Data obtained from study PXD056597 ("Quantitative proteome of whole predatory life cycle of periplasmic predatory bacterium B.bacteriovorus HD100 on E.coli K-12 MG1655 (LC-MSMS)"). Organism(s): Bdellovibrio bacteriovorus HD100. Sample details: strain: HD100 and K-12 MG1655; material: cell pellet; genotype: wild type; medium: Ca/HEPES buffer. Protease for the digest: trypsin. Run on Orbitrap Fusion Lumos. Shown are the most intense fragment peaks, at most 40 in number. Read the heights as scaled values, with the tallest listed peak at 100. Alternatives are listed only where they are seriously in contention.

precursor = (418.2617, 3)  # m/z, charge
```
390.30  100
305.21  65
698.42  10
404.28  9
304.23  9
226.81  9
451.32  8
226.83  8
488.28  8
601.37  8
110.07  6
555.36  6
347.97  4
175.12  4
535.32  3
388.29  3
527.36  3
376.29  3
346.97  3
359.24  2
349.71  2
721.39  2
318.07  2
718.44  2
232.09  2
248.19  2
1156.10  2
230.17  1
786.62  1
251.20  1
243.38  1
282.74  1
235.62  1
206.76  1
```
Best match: [TMTpro]-LHPIEALR
How sure: very high
Molecular formula: C51[13C]7H98N14[15N]2O14 | Calculated monoisotopic mass: 1251.7624 Da | Precursor error: +0.7 ppm | Explained intensity: 73% | Cleavages seen: 5 of 7 | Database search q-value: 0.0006 | Protein's organism: Bdellovibrio bacteriovorus | Precursor neutral mass: 1251.763 Da | Order not shown by the fragments: L1-H2, A6-L7
Fragment annotation: 390.30 a1 | 305.21 intact tag | 698.42 y6 | 488.28 y4 | 601.37 y5 | 110.07 imm. H | 555.36 b2 | 175.12 y1 | 527.36 a2 | 359.24 y3 | 349.71 y6++